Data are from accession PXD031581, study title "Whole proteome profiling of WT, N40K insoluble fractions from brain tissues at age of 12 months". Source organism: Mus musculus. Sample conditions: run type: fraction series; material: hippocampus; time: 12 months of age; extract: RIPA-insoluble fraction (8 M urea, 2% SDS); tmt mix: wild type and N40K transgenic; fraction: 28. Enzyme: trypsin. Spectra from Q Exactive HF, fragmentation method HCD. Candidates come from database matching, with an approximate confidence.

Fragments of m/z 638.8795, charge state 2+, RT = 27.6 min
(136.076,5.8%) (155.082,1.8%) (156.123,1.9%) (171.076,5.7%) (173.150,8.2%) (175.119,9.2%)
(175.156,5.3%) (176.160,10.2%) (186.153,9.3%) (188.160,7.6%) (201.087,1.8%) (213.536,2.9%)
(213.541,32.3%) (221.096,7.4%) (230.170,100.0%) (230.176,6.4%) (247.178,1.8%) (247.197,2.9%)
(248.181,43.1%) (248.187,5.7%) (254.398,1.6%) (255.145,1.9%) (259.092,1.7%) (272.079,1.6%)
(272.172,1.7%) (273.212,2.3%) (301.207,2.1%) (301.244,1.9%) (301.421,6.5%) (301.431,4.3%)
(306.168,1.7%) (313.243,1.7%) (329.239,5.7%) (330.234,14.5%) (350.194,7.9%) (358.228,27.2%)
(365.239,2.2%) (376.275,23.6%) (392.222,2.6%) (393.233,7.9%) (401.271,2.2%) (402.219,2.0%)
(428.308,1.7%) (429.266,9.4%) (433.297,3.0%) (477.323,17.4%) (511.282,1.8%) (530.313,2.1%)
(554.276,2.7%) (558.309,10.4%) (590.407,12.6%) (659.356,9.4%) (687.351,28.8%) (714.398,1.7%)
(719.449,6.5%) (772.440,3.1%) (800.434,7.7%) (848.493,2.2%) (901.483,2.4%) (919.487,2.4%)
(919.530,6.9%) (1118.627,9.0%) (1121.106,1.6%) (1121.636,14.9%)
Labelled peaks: y1 +K[TMT6plex] 376.275 | y2 +T 477.323 | y3 +I 590.407 | y4 +E 719.449 | y5 +E 848.493 | y6 +A 919.530 | b1 +[TMT6plex]-Q 358.228 | b2 +A 429.266 | b3 +E 558.309 | b4 +E 687.351 | b5 +I 800.434 | b6 +T 901.483 | a1 330.234 | a2 401.271 | a3 530.313 | a4 659.356 | a5 772.440 | tag ion 230.170
Proposed peptides:
1. [TMT6plex]-QAEEITK[TMT6plex], probability 99%
PTMs: a TMT 6/10/11-plex tag on the N-terminus and a TMT 6/10/11-plex tag on K7; Chemical formula: C50[13C]8H99N11[15N]2O18; Calculated mass: 1275.7440 Da; Bond coverage: 6 of 6; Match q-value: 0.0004; Protein's organism: Mus musculus; Measured neutral mass: 1275.744 Da; Order not fixed by the main ion series: none